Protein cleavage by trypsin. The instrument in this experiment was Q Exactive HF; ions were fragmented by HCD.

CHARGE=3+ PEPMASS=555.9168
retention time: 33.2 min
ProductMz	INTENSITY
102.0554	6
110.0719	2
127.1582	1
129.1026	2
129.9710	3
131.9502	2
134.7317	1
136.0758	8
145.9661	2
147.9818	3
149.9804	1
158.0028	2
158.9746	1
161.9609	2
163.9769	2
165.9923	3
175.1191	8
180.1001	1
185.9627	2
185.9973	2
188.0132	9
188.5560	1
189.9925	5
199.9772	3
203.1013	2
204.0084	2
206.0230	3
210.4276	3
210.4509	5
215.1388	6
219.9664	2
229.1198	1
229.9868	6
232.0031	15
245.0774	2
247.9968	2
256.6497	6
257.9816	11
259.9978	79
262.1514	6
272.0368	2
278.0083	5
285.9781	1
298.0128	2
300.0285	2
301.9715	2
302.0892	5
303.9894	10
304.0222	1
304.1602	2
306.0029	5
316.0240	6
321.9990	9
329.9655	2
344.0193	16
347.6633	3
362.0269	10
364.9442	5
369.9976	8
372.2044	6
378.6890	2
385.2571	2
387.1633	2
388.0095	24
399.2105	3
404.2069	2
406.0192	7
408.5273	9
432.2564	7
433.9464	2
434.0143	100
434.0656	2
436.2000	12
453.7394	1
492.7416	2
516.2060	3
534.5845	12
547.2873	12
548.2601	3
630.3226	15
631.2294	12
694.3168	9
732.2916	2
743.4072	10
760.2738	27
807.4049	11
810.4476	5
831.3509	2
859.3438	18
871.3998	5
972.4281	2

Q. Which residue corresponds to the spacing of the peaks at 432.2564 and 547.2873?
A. The gap is 115.0309, which matches aspartate (D), residue mass 115.0269.

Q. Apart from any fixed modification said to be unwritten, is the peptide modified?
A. Yes, specifically oxidation on M9.

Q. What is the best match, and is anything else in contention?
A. {"RDDEDEVLM(ox)DKER": "99%"}

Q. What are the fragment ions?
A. 102.0554 [imm. E] | 175.1191 [y1] | 304.1602 [y2] | 347.6633 [y5²⁺] | 372.2044 [y6-CH4SO²⁺] | 387.1633 [b3] | 404.2069 [y6²⁺] | 432.2564 [y3] | 453.7394 [y7²⁺] | 516.2060 [b4] | 534.5845 [parent-CH4SO³⁺] | 547.2873 [y4] | 630.3226 [y5-CH4SO] | 631.2294 [b5] | 694.3168 [y5] | 743.4072 [y6-CH4SO] | 760.2738 [b6] | 807.4049 [y6] | 831.3509 [a7] | 859.3438 [b7] | 972.4281 [b8]